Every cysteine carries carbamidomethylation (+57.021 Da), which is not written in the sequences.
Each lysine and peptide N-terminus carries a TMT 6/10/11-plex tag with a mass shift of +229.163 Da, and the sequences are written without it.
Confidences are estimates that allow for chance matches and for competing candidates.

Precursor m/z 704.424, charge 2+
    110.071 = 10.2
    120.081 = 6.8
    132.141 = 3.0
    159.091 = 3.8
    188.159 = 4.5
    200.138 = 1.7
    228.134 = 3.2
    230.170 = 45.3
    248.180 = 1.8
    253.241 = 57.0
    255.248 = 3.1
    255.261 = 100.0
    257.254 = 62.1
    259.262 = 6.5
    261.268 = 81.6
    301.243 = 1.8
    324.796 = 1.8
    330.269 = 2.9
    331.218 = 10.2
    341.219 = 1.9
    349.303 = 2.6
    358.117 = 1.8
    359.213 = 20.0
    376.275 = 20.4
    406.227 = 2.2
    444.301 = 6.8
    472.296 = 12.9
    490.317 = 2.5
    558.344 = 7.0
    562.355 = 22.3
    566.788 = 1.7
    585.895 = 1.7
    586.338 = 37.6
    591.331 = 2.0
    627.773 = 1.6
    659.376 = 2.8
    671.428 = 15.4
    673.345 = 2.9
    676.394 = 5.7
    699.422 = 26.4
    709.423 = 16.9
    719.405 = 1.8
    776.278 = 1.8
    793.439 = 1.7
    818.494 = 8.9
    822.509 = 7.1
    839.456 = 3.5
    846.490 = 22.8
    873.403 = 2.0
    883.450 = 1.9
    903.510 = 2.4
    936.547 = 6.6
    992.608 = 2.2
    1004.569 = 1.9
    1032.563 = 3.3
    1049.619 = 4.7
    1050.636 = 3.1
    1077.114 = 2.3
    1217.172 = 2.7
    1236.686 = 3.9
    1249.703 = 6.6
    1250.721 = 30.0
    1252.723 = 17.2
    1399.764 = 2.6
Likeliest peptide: ELNLFWK
Est. probability: 0.99
Modified residues: only the fixed ones | Theoretical neutral mass: 1406.8328 Da | Intensity explained: 40% | Backbone bonds with an ion: 6 of 6 | Neutral mass: 1406.833 Da
Fragment ions: 376.28 -> y1; 562.36 -> y2; 709.42 -> y3; 822.51 -> y4; 936.55 -> y5; 359.21 -> b1; 472.30 -> b2; 586.34 -> b3; 699.42 -> b4; 846.49 -> b5; 1032.56 -> b6; 331.22 -> a1; 444.30 -> a2; 558.34 -> a3; 671.43 -> a4; 818.49 -> a5; 1004.57 -> a6; 341.22 -> LNL internal; 120.08 -> imm. F; 159.09 -> imm. W; 230.17 -> tag ion

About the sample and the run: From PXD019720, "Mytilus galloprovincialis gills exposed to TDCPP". Species: Mytilus galloprovincialis. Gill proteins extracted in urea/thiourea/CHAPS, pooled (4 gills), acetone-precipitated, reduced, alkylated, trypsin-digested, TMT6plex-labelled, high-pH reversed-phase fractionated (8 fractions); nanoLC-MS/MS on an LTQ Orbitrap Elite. Conditions of this sample: run type: fraction series; material: gills; mixed conditions: control, solvent control (acetone) and TDCPP 10 µg/L at 7 and 28 days; extract: high pH reversed-phase peptide fraction; fraction: fraction 7. Enzyme: trypsin. Recorded on LTQ Orbitrap Elite.